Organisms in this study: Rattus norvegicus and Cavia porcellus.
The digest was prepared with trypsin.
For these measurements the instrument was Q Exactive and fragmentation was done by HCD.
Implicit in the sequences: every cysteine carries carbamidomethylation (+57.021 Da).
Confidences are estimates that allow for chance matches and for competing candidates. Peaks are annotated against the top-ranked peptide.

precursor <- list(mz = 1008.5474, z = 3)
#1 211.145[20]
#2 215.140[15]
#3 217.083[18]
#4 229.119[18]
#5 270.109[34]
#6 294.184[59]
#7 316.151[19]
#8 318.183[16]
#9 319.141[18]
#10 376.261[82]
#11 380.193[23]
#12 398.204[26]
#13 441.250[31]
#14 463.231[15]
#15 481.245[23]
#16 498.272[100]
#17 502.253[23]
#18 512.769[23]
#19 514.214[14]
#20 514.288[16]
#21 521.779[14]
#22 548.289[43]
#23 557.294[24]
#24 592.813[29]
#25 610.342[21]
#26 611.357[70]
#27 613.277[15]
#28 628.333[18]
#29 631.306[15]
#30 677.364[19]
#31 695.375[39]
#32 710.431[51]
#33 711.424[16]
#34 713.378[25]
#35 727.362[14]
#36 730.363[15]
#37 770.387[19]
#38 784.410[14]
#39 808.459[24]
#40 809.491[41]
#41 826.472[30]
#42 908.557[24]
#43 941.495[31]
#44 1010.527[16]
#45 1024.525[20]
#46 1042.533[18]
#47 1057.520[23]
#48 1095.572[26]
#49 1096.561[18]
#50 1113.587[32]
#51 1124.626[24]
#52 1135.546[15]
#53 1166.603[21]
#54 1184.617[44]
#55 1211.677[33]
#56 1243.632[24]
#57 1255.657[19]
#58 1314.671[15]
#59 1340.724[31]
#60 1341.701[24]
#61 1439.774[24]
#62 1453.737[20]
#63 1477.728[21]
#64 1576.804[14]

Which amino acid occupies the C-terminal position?
Residue: lysine (K).

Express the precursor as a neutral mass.
3022.620 Da; that is (m/z − 1.00728) times 3.

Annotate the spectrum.
294.184: y2; 441.250: y3; 498.272: y4; 611.357: y5; 710.431: y6; 809.491: y7; 908.557: y8; 1124.626: y10; 1211.677: y11; 1340.724: y12; 1439.774: y13; 398.204: b5; 713.378: b8; 826.472: b9; 941.495: b10; 1042.533: b11; 1113.587: b12; 1184.617: b13; 1255.657: b14; 380.193: b5-H2O; 481.245: b6-H2O; 695.375: b8-H2O; 808.459: b9-H2O; 1024.525: b11-H2O; 1095.572: b12-H2O; 1166.603: b13-H2O; 1453.737: b16-H2O; 215.140: int(TL); 217.083: int(DT); 229.119: int(LD); 316.151: int(VES); 318.183: int(IGF)

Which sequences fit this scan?
  TGPAATTLLDTAAAESLVESSEVVVIGFFK 90%